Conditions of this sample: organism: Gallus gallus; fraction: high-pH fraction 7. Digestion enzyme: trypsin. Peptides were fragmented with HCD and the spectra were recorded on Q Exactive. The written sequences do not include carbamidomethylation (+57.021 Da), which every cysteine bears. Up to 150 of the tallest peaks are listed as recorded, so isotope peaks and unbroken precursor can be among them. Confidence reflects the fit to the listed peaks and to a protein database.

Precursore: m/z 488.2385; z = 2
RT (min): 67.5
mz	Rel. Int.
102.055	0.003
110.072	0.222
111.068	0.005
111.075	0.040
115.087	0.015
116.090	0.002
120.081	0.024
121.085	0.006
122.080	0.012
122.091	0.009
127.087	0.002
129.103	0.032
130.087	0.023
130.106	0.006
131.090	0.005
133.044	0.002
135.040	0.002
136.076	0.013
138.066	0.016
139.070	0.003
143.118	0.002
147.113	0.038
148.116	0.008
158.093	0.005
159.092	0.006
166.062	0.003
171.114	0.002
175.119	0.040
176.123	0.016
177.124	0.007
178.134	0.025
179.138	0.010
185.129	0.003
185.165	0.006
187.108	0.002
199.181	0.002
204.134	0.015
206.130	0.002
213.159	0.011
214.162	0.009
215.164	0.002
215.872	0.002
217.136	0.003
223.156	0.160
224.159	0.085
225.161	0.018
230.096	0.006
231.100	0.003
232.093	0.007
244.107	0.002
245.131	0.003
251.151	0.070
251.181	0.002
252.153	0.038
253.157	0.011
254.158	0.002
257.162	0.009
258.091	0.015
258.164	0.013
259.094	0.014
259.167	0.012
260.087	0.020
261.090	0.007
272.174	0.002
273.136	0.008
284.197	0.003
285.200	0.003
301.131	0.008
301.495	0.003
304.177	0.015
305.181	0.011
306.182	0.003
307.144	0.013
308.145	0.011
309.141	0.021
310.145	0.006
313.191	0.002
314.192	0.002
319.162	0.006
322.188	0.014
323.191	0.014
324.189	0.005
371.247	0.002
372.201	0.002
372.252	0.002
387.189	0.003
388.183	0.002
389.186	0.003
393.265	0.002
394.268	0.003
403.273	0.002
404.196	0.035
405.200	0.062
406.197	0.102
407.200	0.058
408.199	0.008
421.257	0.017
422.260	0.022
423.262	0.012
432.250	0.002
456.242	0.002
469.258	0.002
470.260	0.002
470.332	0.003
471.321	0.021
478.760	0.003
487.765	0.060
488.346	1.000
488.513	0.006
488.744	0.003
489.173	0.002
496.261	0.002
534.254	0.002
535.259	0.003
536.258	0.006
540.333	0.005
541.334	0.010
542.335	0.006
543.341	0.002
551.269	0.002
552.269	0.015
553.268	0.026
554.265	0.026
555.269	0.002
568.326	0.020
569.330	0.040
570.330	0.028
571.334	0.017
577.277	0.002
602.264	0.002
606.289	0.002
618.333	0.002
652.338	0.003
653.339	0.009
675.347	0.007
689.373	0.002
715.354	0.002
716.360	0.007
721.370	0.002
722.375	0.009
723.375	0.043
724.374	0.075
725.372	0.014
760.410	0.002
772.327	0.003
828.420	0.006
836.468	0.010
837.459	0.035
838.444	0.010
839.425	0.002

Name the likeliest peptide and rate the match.
- HYGWLDGK (near certain)

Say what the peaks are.
ion	m/z
imm(H)	110.072
imm(H) 13C	111.075
y1-H2O+	129.103
y1-NH3+	130.087
y1-H2O+ 13C	130.106
y1-NH3+ 13C	131.090
imm(Y)	136.076
y1+	147.113
y1+ 13C	148.116
imm(W)	159.092
y2-NH3+	187.108
y2+	204.134
a2+	273.136
b2+	301.131
y3+	319.162
y4+	432.250
y5+	618.333
y6+	675.347

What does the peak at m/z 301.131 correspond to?
The signal at m/z 301.131 is annotated b2+: the first 2 residues (HY), charge 1+.

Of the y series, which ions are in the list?
y1, y2, y3, y4, y5 and y6.

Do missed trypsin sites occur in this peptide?
It has none.